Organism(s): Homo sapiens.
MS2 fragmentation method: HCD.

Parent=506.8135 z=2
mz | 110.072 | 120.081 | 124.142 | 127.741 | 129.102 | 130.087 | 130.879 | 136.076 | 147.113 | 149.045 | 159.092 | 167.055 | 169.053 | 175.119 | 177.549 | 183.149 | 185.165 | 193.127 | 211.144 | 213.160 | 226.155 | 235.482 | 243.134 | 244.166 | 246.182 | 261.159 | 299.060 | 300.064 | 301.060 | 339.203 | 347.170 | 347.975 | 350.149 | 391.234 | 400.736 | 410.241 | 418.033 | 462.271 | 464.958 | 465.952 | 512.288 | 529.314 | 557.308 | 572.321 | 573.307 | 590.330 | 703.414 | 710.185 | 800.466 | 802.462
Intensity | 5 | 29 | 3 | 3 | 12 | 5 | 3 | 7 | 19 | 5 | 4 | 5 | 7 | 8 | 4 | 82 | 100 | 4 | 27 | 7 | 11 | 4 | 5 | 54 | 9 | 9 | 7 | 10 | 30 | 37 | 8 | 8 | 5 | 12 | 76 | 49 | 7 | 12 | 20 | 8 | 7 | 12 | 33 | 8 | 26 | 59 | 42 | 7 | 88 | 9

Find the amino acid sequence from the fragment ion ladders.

The neutral mass is 1011.612 Da for the 2+ precursor at m/z 506.8135.

y ladder from the C-terminus, baseline water + proton = 19.018:
y1 147.113: +128.095 = K
y2 244.166: +97.053 = P
y3 391.234: +147.068 = F
y4 462.271: +71.037 = A
y5 590.330: +128.059 = Q
y6 703.414: +113.084 = L/I
y7 800.466: +97.052 = P
From the last y ion to the intact peptide (MH+): 212.15 = a gap that fits L/I + V (order open)

That gives <gap 212.15>PLQAFPK; these steps do not settle the rest. Leu and Ile weigh the same, so both are written L.

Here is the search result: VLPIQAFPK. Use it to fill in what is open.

212.15 = VL (calculated 212.152)
Its calculated mass is 1011.612 Da, and the precursor gives 1011.612.

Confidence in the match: very strong
Assignments: {"y1": 147.113, "y2": 244.166, "y3": 391.234, "y4": 462.271, "y5": 590.330, "y6": 703.414, "y7": 800.466, "y7^2+": 400.736, "b2": 213.160, "y1-18": 129.102, "y1-17": 130.087, "y2-18": 226.155, "y5-17": 573.307, "a2": 185.165, "internal-LP-28": 183.149, "internal-LP": 211.144, "internal-PIQ": 339.203, "internal-QAF": 347.170, "internal-PIQA": 410.241, "internal-PIQAF": 557.308, "imm(F)": 120.081}